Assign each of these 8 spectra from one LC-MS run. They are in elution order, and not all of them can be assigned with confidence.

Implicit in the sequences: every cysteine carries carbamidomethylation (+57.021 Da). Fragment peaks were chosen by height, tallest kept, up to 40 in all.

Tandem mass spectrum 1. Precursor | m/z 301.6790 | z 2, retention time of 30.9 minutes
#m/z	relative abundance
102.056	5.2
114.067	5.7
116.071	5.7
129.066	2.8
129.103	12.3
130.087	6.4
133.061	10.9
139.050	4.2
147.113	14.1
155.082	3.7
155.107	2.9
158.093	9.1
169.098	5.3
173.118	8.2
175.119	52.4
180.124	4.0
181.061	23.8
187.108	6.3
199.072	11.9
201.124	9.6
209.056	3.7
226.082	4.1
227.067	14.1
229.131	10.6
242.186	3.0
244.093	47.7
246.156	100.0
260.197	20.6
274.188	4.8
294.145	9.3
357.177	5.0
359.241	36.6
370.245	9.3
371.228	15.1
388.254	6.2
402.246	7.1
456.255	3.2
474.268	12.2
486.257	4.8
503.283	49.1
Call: not identified

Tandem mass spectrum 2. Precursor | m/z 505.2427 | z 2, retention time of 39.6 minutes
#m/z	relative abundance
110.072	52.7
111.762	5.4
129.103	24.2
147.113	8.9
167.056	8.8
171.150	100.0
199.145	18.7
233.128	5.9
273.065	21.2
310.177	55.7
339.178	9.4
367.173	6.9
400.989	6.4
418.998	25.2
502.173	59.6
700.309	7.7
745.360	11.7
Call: no peptide assigned

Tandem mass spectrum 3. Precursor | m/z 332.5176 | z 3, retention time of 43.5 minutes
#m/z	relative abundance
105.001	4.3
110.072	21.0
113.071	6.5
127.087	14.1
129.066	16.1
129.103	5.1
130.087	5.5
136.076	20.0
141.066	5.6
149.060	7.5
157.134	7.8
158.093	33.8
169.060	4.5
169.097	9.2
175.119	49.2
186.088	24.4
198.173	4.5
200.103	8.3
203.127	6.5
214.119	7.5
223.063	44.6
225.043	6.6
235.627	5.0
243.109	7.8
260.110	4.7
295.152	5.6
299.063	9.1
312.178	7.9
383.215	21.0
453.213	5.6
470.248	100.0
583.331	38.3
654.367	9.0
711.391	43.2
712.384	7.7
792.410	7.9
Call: VNAGALSAHR, probability 99%
PTMs: none; Precursor error: +0.1 ppm; Species: Homo sapiens
What each peak is: 110.072 = immonium H; 129.066 = AG internal; 158.093 = y1-NH3; 175.119 = y1; 186.088 = NA internal; 200.103 = AGA internal; 214.119 = b2; 235.627 = y4++; 243.109 = NAG internal; 295.152 = y2-NH3; 312.178 = y2; 383.215 = y3; 470.248 = y4; 583.331 = y5; 654.367 = y6; 711.391 = y7

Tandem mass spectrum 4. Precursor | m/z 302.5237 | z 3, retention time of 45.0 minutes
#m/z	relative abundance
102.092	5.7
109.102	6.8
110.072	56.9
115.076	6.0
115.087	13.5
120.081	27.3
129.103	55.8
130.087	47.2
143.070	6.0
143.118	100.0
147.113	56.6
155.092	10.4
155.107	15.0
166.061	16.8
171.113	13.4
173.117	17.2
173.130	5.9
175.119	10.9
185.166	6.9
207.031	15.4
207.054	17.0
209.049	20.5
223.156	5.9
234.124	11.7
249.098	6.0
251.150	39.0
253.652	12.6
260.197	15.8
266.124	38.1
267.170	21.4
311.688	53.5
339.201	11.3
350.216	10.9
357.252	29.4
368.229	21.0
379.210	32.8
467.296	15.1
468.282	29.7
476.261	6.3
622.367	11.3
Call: AVLHQPLK, probability 98%
PTMs: none; Precursor error: -0.2 ppm; Species: Homo sapiens
What each peak is: 110.072 = immonium H; 129.103 = y1-H2O; 130.087 = y1-NH3; 143.118 = a2; 147.113 = y1; 171.113 = b2; 223.156 = LH-CO internal; 251.150 = LH internal; 260.197 = y2; 266.124 = HQ internal; 311.688 = y5++; 339.201 = QPL internal; 350.216 = VLH internal; 357.252 = y3; 368.229 = y6++; 379.210 = LHQ internal; 467.296 = y4-H2O; 468.282 = y4-NH3; 476.261 = LHQP internal; 622.367 = y5

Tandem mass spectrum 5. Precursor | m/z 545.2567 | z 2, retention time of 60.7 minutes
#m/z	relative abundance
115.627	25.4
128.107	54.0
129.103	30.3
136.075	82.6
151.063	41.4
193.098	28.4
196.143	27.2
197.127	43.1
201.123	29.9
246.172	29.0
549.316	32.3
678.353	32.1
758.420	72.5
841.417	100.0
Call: TM[Oxidation]YEVFQR, probability 75%
What each peak is: 136.075 = immonium Y; 549.316 = y4; 678.353 = y5; 841.417 = y6

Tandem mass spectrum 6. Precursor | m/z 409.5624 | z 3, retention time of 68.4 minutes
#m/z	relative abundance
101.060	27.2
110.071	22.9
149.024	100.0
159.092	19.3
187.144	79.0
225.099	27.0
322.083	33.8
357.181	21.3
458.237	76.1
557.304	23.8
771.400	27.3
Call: ITLQDVVSHSK, probability 85%
PTMs: none; Precursor error: -1.0 ppm; Species: Homo sapiens
What each peak is: 110.071 = immonium H; 187.144 = a2; 225.099 = SH internal; 458.237 = y4; 557.304 = y5; 771.400 = y7

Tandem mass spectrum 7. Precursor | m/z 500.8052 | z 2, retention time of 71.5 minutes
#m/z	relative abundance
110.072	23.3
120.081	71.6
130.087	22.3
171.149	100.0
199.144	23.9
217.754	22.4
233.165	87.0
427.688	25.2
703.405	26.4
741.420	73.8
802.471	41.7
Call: VVVDALSGLK, probability 80%
What each peak is: 130.087 = y1-NH3; 171.149 = a2; 199.144 = b2; 703.405 = y7; 741.420 = b8; 802.471 = y8

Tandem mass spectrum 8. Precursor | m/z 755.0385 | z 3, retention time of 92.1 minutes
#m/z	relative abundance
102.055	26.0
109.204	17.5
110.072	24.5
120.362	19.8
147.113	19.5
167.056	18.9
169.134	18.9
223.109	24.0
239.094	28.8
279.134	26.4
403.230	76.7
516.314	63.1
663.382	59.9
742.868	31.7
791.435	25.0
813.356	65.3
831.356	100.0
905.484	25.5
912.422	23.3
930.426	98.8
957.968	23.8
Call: unknown

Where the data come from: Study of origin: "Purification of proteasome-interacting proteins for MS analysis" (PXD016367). Taxonomy: Homo sapiens. Formaldehyde cross-linking, lysis with bortezomib, anti-FLAG agarose pull-down, 3xFLAG peptide elution, decrosslinking in LDS buffer, short SDS-PAGE, in-gel trypsin digestion, LC-MS/MS on Q Exactive. Recorded for this sample: strain: HCT116; material: cells; treatment: formaldehyde cross-linking 0.2%; extract: anti-FLAG pull-down, FLAG peptide elution. Protein cleavage by trypsin. MS2 spectra: HCD, acquired on Q Exactive.